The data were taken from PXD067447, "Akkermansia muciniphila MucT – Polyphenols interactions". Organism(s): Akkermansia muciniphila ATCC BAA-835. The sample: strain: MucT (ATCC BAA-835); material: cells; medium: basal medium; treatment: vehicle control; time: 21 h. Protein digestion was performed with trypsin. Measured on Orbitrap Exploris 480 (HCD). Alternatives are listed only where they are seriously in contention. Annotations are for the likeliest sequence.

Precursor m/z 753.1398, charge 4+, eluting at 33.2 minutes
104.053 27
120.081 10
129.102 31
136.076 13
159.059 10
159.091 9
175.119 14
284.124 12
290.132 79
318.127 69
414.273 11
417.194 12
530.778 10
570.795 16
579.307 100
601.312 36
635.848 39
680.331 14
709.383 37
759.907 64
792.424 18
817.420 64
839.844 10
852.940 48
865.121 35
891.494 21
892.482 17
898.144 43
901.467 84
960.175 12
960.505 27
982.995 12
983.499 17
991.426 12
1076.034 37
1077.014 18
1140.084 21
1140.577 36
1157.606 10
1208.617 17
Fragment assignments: 175.119 -> y1, 530.778 -> y8(2+), 1157.606 -> y9, 579.307 -> y9(2+), 635.848 -> y10(2+), 709.383 -> y11(2+), 759.907 -> y12(2+), 817.420 -> y13(2+), 852.940 -> y14(2+), 901.467 -> y15(2+), 601.312 -> y15(3+), 982.995 -> y16(2+), 1076.034 -> y18(2+), 1140.084 -> y19(2+), 865.121 -> y22(3+), 898.144 -> y23(3+), 960.175 -> y24(3+), 318.127 -> b2, 417.194 -> b3, 1208.617 -> b10, 1140.577 -> y9-NH3, 570.795 -> y9-NH3(2+), 290.132 -> a2, 284.124 -> internal-PAD, 414.273 -> internal-VSKV, 104.053 -> immonium M, 120.081 -> immonium F, 136.076 -> immonium Y, 159.091 -> immonium W, 960.505 -> y24(3+) M+1, 983.499 -> y16(2+) M+1
Peptide call: MWVSKVKGEYPADTFLPPFENRLER, probability 99%
Modified residues: none
Molecular formula: C139H209N35O38S
Calculated monoisotopic mass: 3008.5218 Da
Error: +2.7 ppm
Share of listed intensity explained: 87%
Cleavages seen: 15 of 24
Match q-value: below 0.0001
Protein match: Dihydrofolate reductase (Amuc_2031, B2UP70)
Location: 116-140
Neutral mass: 3008.530 Da